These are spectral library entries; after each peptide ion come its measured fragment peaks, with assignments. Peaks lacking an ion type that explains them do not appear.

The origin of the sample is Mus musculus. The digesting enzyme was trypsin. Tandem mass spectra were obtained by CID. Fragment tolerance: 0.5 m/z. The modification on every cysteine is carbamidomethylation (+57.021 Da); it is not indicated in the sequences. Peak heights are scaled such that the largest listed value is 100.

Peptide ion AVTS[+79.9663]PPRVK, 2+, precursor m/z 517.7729
341.1;6 [b4-H3PO4]
383.8;21 [y7-H3PO4²⁺]
432.7;10 [y7²⁺]
438.3;4 [b5-H3PO4]
439.2;9 [b4]
468.8;100 [precursor-H3PO4²⁺]
499.4;4 [y4]
508.7;13 [precursor-H2O²⁺]
596.4;42 [y5]
597.4;11 [y5 iso1]
763.4;3 [y6]
766.6;2 [y7-H3PO4]
767.5;1 [y7-H3PO4 iso1]
864.5;6 [y7]
888.4;3 [b8]
889.6;1 [b8 iso1]
Reliability: 98%

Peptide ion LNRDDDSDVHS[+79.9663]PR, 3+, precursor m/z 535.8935
338.2;11 [y5²⁺]
439.2;25 [y3]
478.3;11 [y4-H3PO4]
479.3;2 [y4-H3PO4 iso1]
503.5;83 [precursor-H3PO4³⁺]
576.2;8 [y4]
584.4;8 [b10²⁺]
614.3;4 [b5]
619.0;100 [b11-H3PO4²⁺]
668.0;24 [b11²⁺]
729.4;13 [b6]
730.4;4 [b6 iso1]
931.4;14 [b8]
932.4;6 [b8 iso1]
1030.4;3 [b9]
1031.5;3 [b9 iso1]
Reliability: 99%

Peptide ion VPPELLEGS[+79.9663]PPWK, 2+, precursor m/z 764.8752
527.4;96 [y4]
528.4;27 [y4 iso1]
536.4;21 [b5]
649.5;30 [b6]
650.5;16 [b6 iso1]
653.5;17 [y6-H3PO4]
666.8;100 [y11²⁺ or y12-H3PO4²⁺]
751.5;55 [y6]
778.6;33 [b7]
880.4;20 [y7]
904.5;74 [b9-H3PO4]
905.5;29 [b9-H3PO4 iso1]
993.5;31 [y8]
1106.6;20 [y9]
1235.7;16 [y10]
1332.6;76 [y11]
1333.7;53 [y11 iso1]
Reliability: 99%